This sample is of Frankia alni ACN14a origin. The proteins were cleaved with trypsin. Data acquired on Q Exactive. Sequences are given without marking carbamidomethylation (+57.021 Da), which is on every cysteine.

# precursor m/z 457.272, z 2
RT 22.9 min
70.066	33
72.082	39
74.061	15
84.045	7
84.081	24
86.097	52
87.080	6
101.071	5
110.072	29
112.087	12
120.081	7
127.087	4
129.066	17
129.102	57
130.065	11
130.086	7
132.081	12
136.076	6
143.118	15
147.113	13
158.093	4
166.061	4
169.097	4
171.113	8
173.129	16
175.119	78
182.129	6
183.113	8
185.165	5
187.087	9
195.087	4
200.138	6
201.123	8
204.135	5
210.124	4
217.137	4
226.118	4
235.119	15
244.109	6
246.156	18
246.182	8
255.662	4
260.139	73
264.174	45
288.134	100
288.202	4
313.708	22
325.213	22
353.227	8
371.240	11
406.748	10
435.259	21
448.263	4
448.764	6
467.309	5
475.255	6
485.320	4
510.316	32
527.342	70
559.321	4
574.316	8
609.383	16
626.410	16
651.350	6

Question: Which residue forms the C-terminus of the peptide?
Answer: R = arginine.

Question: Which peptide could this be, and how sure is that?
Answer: {"TWVPVRR": "almost certain"}

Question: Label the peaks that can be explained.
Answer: P immonium 70.066 | V immonium 72.082 | a1 74.061 | R-NH3 immonium 112.087 | y1-NH3 158.093 | y1 175.119 | y4-NH3++ 255.662 | a2 260.139 | y4++ 264.174 | b2 288.134 | y5++ 313.708 | internal PVR 353.227 | y6++ 406.748 | prec-H2O++ 448.263 | prec-NH3++ 448.764 | y4-NH3 510.316 | y4 527.342 | y5-NH3 609.383 | y5 626.410

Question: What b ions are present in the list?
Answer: b2.

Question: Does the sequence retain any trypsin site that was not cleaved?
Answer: Count: 1. Location: after R6.